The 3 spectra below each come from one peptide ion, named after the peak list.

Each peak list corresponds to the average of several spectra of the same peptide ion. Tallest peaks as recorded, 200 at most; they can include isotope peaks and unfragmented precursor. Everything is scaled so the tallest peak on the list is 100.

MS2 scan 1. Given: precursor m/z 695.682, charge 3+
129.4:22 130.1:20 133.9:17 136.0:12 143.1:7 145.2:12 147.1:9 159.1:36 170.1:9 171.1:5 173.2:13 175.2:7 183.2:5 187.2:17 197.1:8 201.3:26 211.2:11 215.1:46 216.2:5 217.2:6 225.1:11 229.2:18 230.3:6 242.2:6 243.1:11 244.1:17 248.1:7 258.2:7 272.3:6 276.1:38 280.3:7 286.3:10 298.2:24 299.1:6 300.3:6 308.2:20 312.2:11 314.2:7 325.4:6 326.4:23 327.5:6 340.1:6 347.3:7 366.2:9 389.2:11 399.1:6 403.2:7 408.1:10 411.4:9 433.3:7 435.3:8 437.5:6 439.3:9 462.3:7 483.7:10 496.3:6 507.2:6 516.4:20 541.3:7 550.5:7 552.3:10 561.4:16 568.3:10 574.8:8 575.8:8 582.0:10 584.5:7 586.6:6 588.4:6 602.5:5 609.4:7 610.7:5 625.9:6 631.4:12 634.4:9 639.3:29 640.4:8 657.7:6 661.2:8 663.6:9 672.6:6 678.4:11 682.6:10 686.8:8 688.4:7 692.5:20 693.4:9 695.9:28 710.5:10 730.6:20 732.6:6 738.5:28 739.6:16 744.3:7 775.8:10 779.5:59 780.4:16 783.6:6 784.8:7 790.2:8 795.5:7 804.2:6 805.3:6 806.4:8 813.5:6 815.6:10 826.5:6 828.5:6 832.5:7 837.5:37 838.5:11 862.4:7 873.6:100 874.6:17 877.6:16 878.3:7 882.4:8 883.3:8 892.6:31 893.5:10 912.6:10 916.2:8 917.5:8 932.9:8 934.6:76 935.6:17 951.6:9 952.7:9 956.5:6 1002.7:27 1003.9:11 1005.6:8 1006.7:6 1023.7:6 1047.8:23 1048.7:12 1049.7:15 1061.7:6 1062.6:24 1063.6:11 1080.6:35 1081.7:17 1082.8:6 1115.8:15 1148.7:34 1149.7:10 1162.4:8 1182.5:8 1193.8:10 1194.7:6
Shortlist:
  DIHSDAVVWGLISMVDAEK (99%)
PTMs: none
Fragment ions: 130.1: y1-NH3 | 147.1: y1 | 159.1: Imm-W | 201.3: a2 | 229.2: b2 | 258.2: y2-H2O | 276.1: y2 | 347.3: y3 | 435.3: b4-H2O | 462.3: y4 | 561.4: y5 | 568.3: b5 | 639.3: b6 | 640.4: b6+i | 692.5: y6 | 693.4: y6+i | 738.5: b7 | 739.6: b7+i | 779.5: y7 | 780.4: y7+i | 837.5: b8 | 838.5: b8+i | 892.6: y8 | 893.5: y8+i | 1005.6: y9 | 1006.7: y9+i | 1023.7: b9 | 1062.6: y10 | 1063.6: y10+i | 1080.6: b10 | 1081.7: b10+i

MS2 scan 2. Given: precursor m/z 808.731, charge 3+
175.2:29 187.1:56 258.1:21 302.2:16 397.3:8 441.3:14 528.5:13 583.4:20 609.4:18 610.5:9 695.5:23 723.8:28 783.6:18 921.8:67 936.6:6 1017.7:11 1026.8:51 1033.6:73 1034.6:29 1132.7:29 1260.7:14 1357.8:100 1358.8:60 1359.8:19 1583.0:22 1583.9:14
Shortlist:
  ADADPLGSDPGAPGAVHSSLYASLR (90%)
PTMs: none
Fragment ions: 175.2: y1 | 187.1: b2 | 258.1: b3 | 528.5: y16³⁺ | 583.4: b6 | 609.4: y5 | 610.5: y5+i | 921.8: y19²⁺ | 1017.7: y21-H2O²⁺ | 1026.8: y21²⁺ | 1033.6: y9 | 1034.6: y9+i | 1132.7: y10 | 1260.7: y12 | 1357.8: y13 | 1358.8: y13+i | 1583.0: y16 | 1583.9: y16+i

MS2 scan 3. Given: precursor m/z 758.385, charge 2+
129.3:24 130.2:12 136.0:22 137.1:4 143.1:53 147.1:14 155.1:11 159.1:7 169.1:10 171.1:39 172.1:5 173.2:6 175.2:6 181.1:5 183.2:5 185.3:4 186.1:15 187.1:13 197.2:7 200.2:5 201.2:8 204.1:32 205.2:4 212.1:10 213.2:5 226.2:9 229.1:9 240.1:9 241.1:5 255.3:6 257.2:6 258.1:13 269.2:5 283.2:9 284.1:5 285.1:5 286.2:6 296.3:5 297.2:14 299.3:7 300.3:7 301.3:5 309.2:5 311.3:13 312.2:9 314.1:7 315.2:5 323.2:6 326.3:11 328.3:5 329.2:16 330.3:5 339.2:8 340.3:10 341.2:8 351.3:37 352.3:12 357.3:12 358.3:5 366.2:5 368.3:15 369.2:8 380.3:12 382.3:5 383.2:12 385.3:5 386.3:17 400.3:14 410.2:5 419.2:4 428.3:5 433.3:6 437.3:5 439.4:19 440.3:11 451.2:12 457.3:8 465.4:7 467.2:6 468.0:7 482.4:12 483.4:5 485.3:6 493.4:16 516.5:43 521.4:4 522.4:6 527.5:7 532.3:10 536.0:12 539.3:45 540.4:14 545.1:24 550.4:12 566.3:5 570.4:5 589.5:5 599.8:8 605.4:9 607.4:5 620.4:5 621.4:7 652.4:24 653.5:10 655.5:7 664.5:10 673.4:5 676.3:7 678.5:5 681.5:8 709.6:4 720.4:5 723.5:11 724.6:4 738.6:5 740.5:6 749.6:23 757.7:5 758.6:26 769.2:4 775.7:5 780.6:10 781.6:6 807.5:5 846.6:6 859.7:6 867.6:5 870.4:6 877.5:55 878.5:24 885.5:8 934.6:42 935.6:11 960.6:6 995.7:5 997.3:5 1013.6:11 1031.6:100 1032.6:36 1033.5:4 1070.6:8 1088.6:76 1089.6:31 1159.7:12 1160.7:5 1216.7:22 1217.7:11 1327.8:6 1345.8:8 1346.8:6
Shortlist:
  AVEGAGPGPGAIGMFGK (99%)
PTMs: none
Fragment ions: 143.1: a2 | 147.1: y1 | 171.1: b2 | 186.1: y2-H2O | 204.1: y2 | 300.3: b3 | 329.2: a4 | 339.2: b4-H2O | 351.3: y3 | 352.3: y3+i | 357.3: b4 | 400.3: a5 | 410.2: b5-H2O | 428.3: b5 | 439.4: y9²⁺ | 457.3: a6 | 467.2: b6-H2O | 482.4: y4 | 483.4: y4+i | 485.3: b6 | 516.5: y11²⁺ | 522.4: y5-NH3 | 539.3: y5 | 540.4: y5+i | 545.1: y12²⁺ | 621.4: b8-H2O | 652.4: y6 | 653.5: y6+i | 723.5: y7 | 724.6: y7+i | 749.6: prec-H2O²⁺ | 780.6: y8 | 781.6: y8+i | 877.5: y9 | 878.5: y9+i | 934.6: y10 | 935.6: y10+i | 1031.6: y11 | 1032.6: y11+i | 1070.6: y12-H2O | 1088.6: y12 | 1089.6: y12+i | 1159.7: y13 | 1160.7: y13+i | 1216.7: y14 | 1217.7: y14+i | 1327.8: y15-H2O | 1345.8: y15 | 1346.8: y15+i

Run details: The biological material was derived from Zea mays. MS2 fragmentation method: HCD. MS2 resolution: low (0.5 m/z tolerance).